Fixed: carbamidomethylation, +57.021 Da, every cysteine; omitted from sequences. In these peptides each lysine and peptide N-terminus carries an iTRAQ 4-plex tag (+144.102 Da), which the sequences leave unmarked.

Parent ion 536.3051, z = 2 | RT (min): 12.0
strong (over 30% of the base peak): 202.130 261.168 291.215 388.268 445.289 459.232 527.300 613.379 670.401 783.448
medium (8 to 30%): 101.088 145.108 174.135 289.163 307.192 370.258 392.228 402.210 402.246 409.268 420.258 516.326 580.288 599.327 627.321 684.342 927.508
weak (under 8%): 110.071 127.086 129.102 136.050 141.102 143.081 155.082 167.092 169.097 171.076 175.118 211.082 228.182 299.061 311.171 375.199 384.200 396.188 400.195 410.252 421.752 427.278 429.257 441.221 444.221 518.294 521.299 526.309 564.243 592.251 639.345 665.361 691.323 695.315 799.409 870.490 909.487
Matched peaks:
m/z 127.086: int GP-CO
m/z 141.102: int PA-CO
m/z 143.081: int P(+15.99)G-CO
m/z 145.108: whole tag
m/z 155.082: int GP
m/z 169.097: int PA
m/z 171.076: int P(+15.99)G
m/z 174.135: a1
m/z 202.130: b1
m/z 261.168: a2
m/z 289.163: b2
m/z 291.215: y1
m/z 307.192: y5²⁺
m/z 370.258: y2-H2O
m/z 384.200: b3-H2O
m/z 388.268: y2
m/z 392.228: y7²⁺
m/z 396.188: int P(+15.99)GPAG
m/z 402.210: b3
m/z 427.278: y3-H2O
m/z 441.221: b4-H2O
m/z 445.289: y3
m/z 459.232: b4
m/z 516.326: y4
m/z 527.300: prec-H2O²⁺
m/z 599.327: a6
m/z 613.379: y5
m/z 627.321: b6
m/z 670.401: y6
m/z 684.342: b7
m/z 783.448: y7
Putative peptide: GSP(+15.99)GPAGPK, 0.90
Mods: oxidation on P3; Intensity explained: 78%; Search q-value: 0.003; From protein: Collagen alpha-1(I) chain (COL1A1, P02452); Protein positions: 512-520; Precursor neutral mass: 1070.596 Da

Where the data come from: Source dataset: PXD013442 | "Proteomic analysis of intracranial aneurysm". Organism of origin: Homo sapiens. Sample conditions: material: brain vessel tissue; groups in itraq mix: control and three intracranial aneurysm subgroups (pooled). The enzyme used for digestion was trypsin. The mass spectrometer used was LTQ Orbitrap, with HCD as the fragmentation method.